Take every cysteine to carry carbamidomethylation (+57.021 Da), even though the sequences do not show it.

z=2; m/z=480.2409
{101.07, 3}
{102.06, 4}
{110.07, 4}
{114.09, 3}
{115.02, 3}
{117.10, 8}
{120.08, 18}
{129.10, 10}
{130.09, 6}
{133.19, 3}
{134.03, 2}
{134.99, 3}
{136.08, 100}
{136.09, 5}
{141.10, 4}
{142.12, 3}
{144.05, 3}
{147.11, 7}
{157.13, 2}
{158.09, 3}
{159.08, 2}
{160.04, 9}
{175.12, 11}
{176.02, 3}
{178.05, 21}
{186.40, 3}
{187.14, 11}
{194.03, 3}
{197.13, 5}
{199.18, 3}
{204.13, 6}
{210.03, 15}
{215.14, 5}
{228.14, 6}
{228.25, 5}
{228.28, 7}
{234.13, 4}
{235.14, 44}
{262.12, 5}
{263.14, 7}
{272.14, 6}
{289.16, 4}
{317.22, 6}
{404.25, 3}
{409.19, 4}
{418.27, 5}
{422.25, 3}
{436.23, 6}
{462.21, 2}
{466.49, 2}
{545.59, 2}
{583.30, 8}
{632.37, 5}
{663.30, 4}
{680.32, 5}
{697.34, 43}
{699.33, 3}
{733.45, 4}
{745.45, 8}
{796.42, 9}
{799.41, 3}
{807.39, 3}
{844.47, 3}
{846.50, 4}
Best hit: YVNFFNR
How sure: almost certain, 99%
Modifications: none; Chemical formula: C46H62N12O11; Theoretical neutral mass: 958.4661 Da; Precursor error: +1.2 ppm; Bonds covered: 6 of 6; Order not fixed by the main ion series: none
Peak assignments:
{101.07, 3} = ?
{102.06, 4} = ?
{110.07, 4} = ?
{114.09, 3} = ?
{115.02, 3} = ?
{117.10, 8} = ?
{120.08, 18} = Imm-F
{129.10, 10} = ?
{130.09, 6} = ?
{133.19, 3} = ?
{134.03, 2} = ?
{134.99, 3} = ?
{136.08, 100} = Imm-Y
{136.09, 5} = ?
{141.10, 4} = ?
{142.12, 3} = ?
{144.05, 3} = ?
{147.11, 7} = ?
{157.13, 2} = ?
{158.09, 3} = y1-NH3
{159.08, 2} = ?
{160.04, 9} = ?
{175.12, 11} = y1
{176.02, 3} = ?
{178.05, 21} = ?
{186.40, 3} = ?
{187.14, 11} = ?
{194.03, 3} = ?
{197.13, 5} = ?
{199.18, 3} = ?
{204.13, 6} = ?
{210.03, 15} = ?
{215.14, 5} = ?
{228.14, 6} = ?
{228.25, 5} = ?
{228.28, 7} = ?
{234.13, 4} = internal NF-CO
{235.14, 44} = a2
{262.12, 5} = internal NF
{263.14, 7} = b2
{272.14, 6} = y2-NH3
{289.16, 4} = y2
{317.22, 6} = ?
{404.25, 3} = ?
{409.19, 4} = internal NFF
{418.27, 5} = ?
{422.25, 3} = ?
{436.23, 6} = y3
{462.21, 2} = ?
{466.49, 2} = ?
{545.59, 2} = ?
{583.30, 8} = y4
{632.37, 5} = ?
{663.30, 4} = ?
{680.32, 5} = y5-NH3
{697.34, 43} = y5
{699.33, 3} = ?
{733.45, 4} = ?
{745.45, 8} = ?
{796.42, 9} = y6
{799.41, 3} = ?
{807.39, 3} = ?
{844.47, 3} = ?
{846.50, 4} = ?

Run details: The sample under study is from Temnothorax nylanderi. Haemolymph in ammonium bicarbonate, reduced (DTT), alkylated (iodoacetamide), LysC/trypsin digested, C18 StageTip; nanoLC 50 cm C18, 90 min gradient, Orbitrap Exploris 480 Top20 DDA with HCD. Digestion was done with trypsin. Peptides were fragmented with HCD.